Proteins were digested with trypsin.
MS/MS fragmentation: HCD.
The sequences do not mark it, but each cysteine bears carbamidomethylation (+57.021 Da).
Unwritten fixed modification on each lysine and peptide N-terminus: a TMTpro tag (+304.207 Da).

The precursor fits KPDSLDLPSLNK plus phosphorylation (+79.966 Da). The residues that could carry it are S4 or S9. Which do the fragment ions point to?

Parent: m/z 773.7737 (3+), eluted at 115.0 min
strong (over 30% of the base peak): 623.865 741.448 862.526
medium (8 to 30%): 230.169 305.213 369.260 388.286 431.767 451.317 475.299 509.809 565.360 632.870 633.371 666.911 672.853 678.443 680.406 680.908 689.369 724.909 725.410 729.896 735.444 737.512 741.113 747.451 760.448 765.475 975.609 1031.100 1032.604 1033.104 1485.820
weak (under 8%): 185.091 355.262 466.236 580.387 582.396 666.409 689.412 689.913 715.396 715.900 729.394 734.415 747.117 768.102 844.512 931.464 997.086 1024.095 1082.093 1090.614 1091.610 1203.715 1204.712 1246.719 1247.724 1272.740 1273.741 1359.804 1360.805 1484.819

The answer is S4, corresponding to KPDS(+79.97)LDLPSLNK. The site that agrees with b6^2 at 672.853, y5 at 862.526 and y6 at 975.609 is S4 and not S9.

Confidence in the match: 0.99
Fragment ions: 451.317 [y1], 565.360 [y2], 678.443 [y3], 765.475 [y4], 862.526 [y5], 431.767 [y5^2], 975.609 [y6], 1203.715 [y8], 737.512 [b1], 369.260 [b1^2], 475.299 [b3^2], 672.853 [b6^2], 729.394 [b7^2], 844.512 [y5-H2O], 1272.740 [y9-H3PO4], 1484.819 [y11-H3PO4], 509.809 [b4-H3PO4^2], 1246.719 [b6-H3PO4], 623.865 [b6-H3PO4^2], 1359.804 [b7-H3PO4], 680.406 [b7-H3PO4^2], 741.113 [parent-H3PO4^3], 768.102 [parent-NH3^3], 185.091 [int(PS)], 305.213 [intact tag], 680.908 [b7-H3PO4^2+i], 729.896 [b7^2+i], 1204.712 [y8+i], 1247.724 [b6-H3PO4+i], 1273.741 [y9-H3PO4+i], 1360.805 [b7-H3PO4+i]